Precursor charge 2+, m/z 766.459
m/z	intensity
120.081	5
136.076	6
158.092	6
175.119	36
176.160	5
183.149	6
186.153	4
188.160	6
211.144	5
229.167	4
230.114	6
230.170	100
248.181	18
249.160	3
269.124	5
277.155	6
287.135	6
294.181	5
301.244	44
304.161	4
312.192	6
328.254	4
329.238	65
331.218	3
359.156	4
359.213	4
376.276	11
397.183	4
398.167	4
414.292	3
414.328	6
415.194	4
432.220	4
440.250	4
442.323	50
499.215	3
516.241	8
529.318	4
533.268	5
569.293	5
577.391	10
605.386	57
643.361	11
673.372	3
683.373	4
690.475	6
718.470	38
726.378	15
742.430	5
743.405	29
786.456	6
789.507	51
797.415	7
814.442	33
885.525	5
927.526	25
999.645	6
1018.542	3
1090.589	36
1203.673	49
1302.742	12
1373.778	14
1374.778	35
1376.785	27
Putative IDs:
#1 (tmt)-VLYIAPITQER	very high, 99%
Modifications: a TMT 6/10/11-plex tag on the N-terminus; Elemental formula: C68[13C]4H119N16[15N]O19; Share of listed intensity explained: 78%; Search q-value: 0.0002; Protein match: Tripeptidyl-peptidase 2 (TppII, Q9V6K1); Location: 1062-1072; Organism: Drosophila melanogaster; Precursor neutral mass: 1530.903 Da
Fragment matches: cleaved tag at 230.170, b1 at 329.238, b3 at 605.386, b5 at 789.507, b2 at 442.323, y10 at 1203.673, a1 at 301.244, b4 at 718.470, y1 at 175.119, y9 at 1090.589, y7 at 814.442, y6 at 743.405, y8 at 927.526, y6-NH3 at 726.378, a3 at 577.391, y4-NH3 at 516.241, y7-NH3 at 797.415, internal PI-CO at 183.149, y2-NH3 at 287.135, b7 at 999.645, a2 at 414.328, internal PIT at 312.192, imm(Y) at 136.076, internal TQ at 230.114, y1-NH3 at 158.092, a4 at 690.475, internal LY at 277.155, y4 at 533.268, internal PITQE at 569.293, internal PI at 211.144, internal PIT-H2O at 294.181, y2 at 304.161, internal PITQ at 440.250, y3 at 432.220, internal TQE at 359.156, y3-NH3 at 415.194, internal LY-CO at 249.160

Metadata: The biological source of the sample is Drosophila melanogaster. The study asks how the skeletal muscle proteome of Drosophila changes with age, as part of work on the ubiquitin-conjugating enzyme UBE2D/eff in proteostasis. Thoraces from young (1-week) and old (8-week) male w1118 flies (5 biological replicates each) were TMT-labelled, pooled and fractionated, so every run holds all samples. Recorded for this sample: run type: fraction series; strain: w1118; material: thorax (skeletal muscle), male; mixed conditions: age 1 week and 8 weeks; fraction: 11. Digest: trypsin. Data were collected with HCD fragmentation on Orbitrap Fusion.